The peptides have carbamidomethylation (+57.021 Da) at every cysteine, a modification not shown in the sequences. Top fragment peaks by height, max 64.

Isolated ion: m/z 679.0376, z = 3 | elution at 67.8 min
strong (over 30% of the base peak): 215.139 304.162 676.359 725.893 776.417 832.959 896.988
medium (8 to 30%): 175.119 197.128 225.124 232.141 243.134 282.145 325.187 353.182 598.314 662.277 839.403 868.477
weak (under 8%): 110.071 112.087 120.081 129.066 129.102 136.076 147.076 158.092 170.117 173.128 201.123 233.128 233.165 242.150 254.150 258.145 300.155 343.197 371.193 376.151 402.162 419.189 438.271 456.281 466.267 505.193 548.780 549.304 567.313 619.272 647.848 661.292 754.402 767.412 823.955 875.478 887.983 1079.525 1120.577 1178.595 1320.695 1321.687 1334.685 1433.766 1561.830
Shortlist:
#1 EIGALTVGVVTRPFSFEGR	0.50
#2 ELGALTVGVVTRPFSFEGR	0.50
Precursor neutral mass: 2034.091 Da
Fragment ions under the best match: y1 = 175.119; y2 = 232.141; y7 = 839.403; y9²⁺ = 548.780; y10²⁺ = 598.314; y11²⁺ = 647.848; y12²⁺ = 676.359; y13²⁺ = 725.893; y14²⁺ = 776.417; y15²⁺ = 832.959; y16²⁺ = 868.477; y17²⁺ = 896.988; b2 = 243.134; b3 = 300.155; b4 = 371.193; y1-NH3 = 158.092; y9-NH3 = 1079.525; y10-NH3 = 1178.595; y12-NH3 = 1334.685; y14-H2O²⁺ = 767.412; y15-H2O²⁺ = 823.955; y17-H2O²⁺ = 887.983; b2-H2O = 225.124; b3-H2O = 282.145; b4-H2O = 353.182; b5-H2O = 466.267; b6-H2O = 567.313; a2 = 215.139; a4 = 343.197; internal GA = 129.066; internal TV-CO = 173.128; internal TV = 201.123; internal IGA = 242.150; internal TVG = 258.145; immonium R-NH3 = 112.087; immonium F = 120.081

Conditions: Sample origin: Dehalobacter restrictus. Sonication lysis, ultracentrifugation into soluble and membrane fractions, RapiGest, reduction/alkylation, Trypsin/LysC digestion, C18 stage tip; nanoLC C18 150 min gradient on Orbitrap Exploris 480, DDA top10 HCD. Cleaved with trypsin. Instrument: Orbitrap Exploris 480; fragmentation: HCD.